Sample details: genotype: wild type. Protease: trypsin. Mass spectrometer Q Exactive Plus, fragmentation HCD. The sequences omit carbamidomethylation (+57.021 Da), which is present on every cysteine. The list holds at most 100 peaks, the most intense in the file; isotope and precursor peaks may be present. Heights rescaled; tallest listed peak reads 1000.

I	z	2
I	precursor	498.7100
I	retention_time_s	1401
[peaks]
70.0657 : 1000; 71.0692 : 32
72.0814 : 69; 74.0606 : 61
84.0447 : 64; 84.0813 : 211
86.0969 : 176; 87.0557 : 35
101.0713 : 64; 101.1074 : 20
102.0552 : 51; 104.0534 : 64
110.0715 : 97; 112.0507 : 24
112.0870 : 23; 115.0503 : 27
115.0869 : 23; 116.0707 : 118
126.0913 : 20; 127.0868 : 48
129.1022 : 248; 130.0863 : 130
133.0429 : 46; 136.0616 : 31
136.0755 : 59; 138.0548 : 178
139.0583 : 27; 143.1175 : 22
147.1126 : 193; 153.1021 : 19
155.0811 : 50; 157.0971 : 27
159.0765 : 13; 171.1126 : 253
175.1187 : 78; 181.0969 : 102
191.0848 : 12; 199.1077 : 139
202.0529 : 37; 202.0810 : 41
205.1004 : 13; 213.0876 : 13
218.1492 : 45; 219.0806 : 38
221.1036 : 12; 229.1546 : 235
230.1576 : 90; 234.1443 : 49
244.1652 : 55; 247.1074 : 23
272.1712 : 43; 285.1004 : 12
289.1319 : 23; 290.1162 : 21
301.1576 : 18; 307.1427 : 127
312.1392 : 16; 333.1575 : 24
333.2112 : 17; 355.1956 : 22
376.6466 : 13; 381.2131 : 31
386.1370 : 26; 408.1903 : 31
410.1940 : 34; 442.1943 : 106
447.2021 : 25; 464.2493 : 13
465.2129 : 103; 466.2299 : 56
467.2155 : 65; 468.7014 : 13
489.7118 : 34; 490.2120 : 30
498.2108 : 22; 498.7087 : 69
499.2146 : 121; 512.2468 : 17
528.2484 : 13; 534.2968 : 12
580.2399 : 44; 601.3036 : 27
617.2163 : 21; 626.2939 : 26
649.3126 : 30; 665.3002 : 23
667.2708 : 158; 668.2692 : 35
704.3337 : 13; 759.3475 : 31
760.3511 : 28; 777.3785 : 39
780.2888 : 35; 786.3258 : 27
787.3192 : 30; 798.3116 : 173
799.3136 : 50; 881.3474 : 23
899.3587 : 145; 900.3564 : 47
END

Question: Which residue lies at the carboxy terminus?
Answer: The residue is lysine (K).

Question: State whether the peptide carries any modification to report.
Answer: No reportable modification.

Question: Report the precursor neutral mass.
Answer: Result 995.405 Da; calc: (m/z − 1.00728) × 2.

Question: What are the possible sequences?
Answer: PTMSDGTCK [99%]

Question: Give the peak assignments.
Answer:
- 70.07: immonium P
- 71.07: immonium P isotope
- 74.06: immonium T
- 84.08: immonium K-NH3
- 101.11: immonium K
- 104.05: immonium M
- 129.10: y1-H2O
- 130.09: y1-NH3
- 133.04: immonium C(cam)
- 147.11: y1
- 159.08: internal-GT
- 171.11: a2
- 181.10: b2-H2O
- 191.08: internal-MS-CO
- 199.11: b2
- 219.08: internal-MS
- 289.13: y2-H2O
- 290.12: y2-NH3
- 307.14: y2
- 312.14: b3-H2O
- 408.19: y3
- 447.20: y4-H2O
- 465.21: y4
- 498.71: precursor++
- 580.24: y5
- 667.27: y6
- 668.27: y6 isotope
- 798.31: y7
- 799.31: y7 isotope
- 881.35: y8-H2O
- 899.36: y8
- 900.36: y8 isotope